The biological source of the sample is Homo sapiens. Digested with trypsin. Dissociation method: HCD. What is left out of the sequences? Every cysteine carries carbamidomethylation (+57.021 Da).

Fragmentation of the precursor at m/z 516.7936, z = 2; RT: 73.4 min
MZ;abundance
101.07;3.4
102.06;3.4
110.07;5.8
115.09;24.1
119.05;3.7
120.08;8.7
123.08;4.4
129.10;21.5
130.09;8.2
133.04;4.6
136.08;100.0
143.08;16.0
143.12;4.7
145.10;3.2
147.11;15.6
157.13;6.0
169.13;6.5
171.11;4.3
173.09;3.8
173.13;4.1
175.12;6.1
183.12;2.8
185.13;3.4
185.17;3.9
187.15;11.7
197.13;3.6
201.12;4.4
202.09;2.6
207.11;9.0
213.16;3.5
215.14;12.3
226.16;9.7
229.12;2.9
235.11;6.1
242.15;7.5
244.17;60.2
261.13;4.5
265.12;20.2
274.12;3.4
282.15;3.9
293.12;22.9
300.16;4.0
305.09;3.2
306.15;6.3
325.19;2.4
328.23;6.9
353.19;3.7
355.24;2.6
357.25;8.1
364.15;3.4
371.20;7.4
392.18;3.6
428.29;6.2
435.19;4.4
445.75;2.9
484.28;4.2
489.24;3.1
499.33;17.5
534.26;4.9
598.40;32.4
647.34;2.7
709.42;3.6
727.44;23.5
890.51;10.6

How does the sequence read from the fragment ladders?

Since the precursor at m/z 516.7936 has charge 2+, its neutral mass is 1031.573 Da.

Take water plus a proton (19.018) as the start and read the y series from the C-terminus:
y1 147.11: +128.09 = K
y2 244.17: +97.06 = P
y3 357.25: +113.08 = L/I
y4 428.29: +71.04 = A
y5 499.33: +71.04 = A
y6 598.40: +99.07 = V
y7 727.44: +129.04 = a mass that would fit E
y8 890.51: +163.07 = Y
Gap between the last y ion and the whole peptide (MH+): 142.07 = a mass that would fit A + A

With a proton (1.007) as the starting point, the b ladder from the N-terminus reads:
b2 143.08: +142.07 = a mass that would fit A + A
b3 306.15: +163.07 = Y
b4 435.19: +129.04 = a mass that would fit E
b5 534.26: +99.07 = V

From these steps alone: <142.07>Y<129.04>VAALPK. Leu and Ile weigh the same, so both are written L.

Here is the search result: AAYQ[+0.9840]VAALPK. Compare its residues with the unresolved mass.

142.07: AA, 142.074 by calculation
129.04: Q[+0.9840], 129.043 by calculation
The whole peptide comes to 1031.565 Da, against 1031.573 measured.

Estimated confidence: 99%
Ions assigned: y1 (147.11), y2 (244.17), y3 (357.25), y4 (428.29), y5 (499.33), y6 (598.40), y7 (727.44), y8 (890.51), y8^2+ (445.75), b2 (143.08), b3 (306.15), b4 (435.19), b5 (534.26), y1-H2O (129.10), y1-NH3 (130.09), y2-H2O (226.16), a2 (115.09), int(VA-CO) (143.12), int(AL-CO) (157.13), int(VA) (171.11), int(AL) (185.13), int(Q[+0.9840]V-CO) (201.12), int(AY-CO) (207.11), int(Q[+0.9840]V) (229.12), int(AY) (235.11), int(VAA) (242.15), int(YQ[+0.9840]-CO) (265.12), int(YQ[+0.9840]) (293.12), int(Q[+0.9840]VA) (300.16), int(VAAL) (355.24), int(AYQ[+0.9840]) (364.15), int(Q[+0.9840]VAA) (371.20), int(YQ[+0.9840]V) (392.18), imm(Y) (136.08)